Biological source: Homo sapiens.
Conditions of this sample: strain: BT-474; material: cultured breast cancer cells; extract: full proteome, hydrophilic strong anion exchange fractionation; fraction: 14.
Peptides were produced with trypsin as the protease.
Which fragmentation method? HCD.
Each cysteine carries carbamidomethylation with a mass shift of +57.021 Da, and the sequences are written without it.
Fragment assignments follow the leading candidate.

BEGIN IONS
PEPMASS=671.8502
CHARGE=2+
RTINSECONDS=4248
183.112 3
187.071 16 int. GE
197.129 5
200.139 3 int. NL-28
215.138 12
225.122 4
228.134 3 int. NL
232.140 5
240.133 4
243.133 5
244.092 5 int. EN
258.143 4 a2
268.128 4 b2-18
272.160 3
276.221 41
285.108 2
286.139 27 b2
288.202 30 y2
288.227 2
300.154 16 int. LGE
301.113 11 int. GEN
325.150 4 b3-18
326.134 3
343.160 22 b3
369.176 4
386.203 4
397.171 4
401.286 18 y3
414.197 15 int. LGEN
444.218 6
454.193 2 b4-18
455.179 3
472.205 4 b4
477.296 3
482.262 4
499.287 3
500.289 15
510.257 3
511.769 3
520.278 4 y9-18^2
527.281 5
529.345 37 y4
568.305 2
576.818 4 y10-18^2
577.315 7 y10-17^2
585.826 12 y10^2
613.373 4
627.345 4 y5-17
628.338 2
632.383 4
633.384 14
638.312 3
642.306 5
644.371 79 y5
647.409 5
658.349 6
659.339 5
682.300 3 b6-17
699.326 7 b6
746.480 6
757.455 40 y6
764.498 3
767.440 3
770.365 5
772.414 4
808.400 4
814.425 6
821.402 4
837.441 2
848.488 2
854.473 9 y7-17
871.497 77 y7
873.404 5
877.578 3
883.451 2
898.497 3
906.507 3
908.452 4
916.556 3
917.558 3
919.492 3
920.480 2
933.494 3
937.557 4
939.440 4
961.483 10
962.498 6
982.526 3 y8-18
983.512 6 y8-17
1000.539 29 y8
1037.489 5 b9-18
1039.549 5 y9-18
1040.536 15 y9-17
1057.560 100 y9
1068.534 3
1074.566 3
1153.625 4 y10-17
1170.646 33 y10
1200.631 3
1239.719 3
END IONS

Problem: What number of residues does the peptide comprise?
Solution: It contains 11 residues.

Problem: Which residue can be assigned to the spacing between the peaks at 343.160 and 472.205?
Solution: Observed difference: 129.045. Matching residue: glutamate (E). Residue mass: 129.043.

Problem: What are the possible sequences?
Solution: [Carbamyl]-ELGENLDQILR [0.99]

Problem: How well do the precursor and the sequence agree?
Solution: The theoretical m/z is 671.8517, which gives an error of -2.2 ppm.

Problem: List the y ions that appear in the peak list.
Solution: y2, y3, y4, y5, y6, y7, y8, y9 and y10.

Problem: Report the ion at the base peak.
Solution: The peak at m/z 1057.560 comes from y9, that is, the last 9 residues (GENLDQILR), charge 1+.